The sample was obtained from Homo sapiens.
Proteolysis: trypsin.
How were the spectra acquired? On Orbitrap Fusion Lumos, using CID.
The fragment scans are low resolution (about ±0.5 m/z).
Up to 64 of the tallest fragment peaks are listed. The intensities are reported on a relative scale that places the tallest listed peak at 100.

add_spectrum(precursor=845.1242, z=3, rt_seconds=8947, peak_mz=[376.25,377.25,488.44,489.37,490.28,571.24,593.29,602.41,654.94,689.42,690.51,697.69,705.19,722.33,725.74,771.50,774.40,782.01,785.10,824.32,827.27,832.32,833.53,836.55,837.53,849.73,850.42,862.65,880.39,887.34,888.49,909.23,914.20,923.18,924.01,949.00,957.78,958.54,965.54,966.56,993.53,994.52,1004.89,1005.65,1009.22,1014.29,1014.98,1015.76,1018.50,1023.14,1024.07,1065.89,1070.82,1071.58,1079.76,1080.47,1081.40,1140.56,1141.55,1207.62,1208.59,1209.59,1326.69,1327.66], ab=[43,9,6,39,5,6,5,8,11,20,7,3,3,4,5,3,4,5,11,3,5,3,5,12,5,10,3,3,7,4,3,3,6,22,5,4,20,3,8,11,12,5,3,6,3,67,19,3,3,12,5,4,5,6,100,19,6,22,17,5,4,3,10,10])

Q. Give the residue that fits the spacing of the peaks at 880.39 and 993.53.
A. The interval measures 113.14 and matches leucine or isoleucine (L/I), residue mass 113.08.

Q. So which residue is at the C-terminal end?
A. Lysine, i.e. K.

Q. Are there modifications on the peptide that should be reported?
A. Yes, it has a TMT 6/10/11-plex tag on the N-terminus and a TMT 6/10/11-plex tag on K18.

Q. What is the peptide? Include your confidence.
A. (+229.16)-DFTEGTLFSVNQEFSLIK(+229.16) (very strong)

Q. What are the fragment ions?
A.
1079.76 → b17++
1014.29 → b16-H2O++
376.25 → y1
489.37 → y2
1140.56 → b8
923.18 → b14++
689.42 → y4
1141.55 → b8 13C
993.53 → b7
1023.14 → b16++
836.55 → y5
785.10 → b12++
966.56 → b15++
654.94 → b10-H2O++
1327.66 → b10 13C
1326.69 → b10
849.73 → b13++
377.25 → y1 13C
965.54 → y6
602.41 → y3
880.39 → b6
690.51 → y4 13C
490.28 → y2 13C
837.53 → y5 13C
994.52 → b7 13C
1207.62 → y8
593.29 → b3
1208.59 → y8 13C
722.33 → b4

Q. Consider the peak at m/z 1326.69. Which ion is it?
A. The signal at m/z 1326.69 is annotated b10: the first 10 residues (DFTEGTLFSV), charge 1+.

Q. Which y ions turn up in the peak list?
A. y1, y2, y3, y4, y5, y6 and y8.

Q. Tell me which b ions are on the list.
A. b3, b4, b6, b7, b8, b10, b12, b13, b14, b15, b16 and b17.